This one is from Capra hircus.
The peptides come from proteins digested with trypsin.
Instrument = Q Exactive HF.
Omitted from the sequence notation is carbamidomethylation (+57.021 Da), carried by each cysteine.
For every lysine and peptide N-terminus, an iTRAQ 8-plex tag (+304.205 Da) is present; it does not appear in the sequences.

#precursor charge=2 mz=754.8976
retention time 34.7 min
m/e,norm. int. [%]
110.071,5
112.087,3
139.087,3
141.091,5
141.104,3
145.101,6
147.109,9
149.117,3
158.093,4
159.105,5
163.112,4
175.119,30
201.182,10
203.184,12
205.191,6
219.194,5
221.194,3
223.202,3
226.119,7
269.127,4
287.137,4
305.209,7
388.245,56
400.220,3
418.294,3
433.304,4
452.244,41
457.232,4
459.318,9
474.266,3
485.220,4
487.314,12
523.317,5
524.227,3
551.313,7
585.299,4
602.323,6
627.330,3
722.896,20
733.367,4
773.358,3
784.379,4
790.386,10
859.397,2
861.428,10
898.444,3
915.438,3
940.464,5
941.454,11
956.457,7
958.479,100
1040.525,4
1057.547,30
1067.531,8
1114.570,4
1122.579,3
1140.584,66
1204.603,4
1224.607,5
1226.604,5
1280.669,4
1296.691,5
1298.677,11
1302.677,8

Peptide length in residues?
A total of 12 residues.

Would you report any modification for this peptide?
Reportable modification: yes; oxidation on M1.

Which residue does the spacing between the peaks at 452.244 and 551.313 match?
Observed 99.069, residue mass 99.068, matched to valine (V).

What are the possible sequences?
- M(+15.99)VPAGMGAGLER (0.99)

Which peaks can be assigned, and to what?
R-NH3 immonium: 112.087
y1-NH3: 158.093
y1: 175.119
internal PAG: 226.119
y2-NH3: 287.137
y3-NH3: 400.220
b1: 452.244
y4: 474.266
internal PAGMGA: 485.220
b2-CH4SO: 487.314
a2: 523.317
b2: 551.313
y6-NH3: 585.299
y6: 602.323
precursor-CH4SO++: 722.896
y7: 733.367
y8-NH3: 773.358
y8: 790.386
y9: 861.428
y10-H2O: 940.464
y10-NH3: 941.454
y10: 958.479
y11-NH3: 1040.525
y11: 1057.547

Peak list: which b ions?
b1 and b2.

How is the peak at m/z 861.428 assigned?
m/z 861.428 is identified as y9, representing the last 9 residues (AGMGAGLER), charge 1+.

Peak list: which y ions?
y1, y4, y6, y7, y8, y9, y10 and y11.

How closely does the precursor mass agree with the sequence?
Theoretical m/z 754.8970; mass error +0.8 ppm.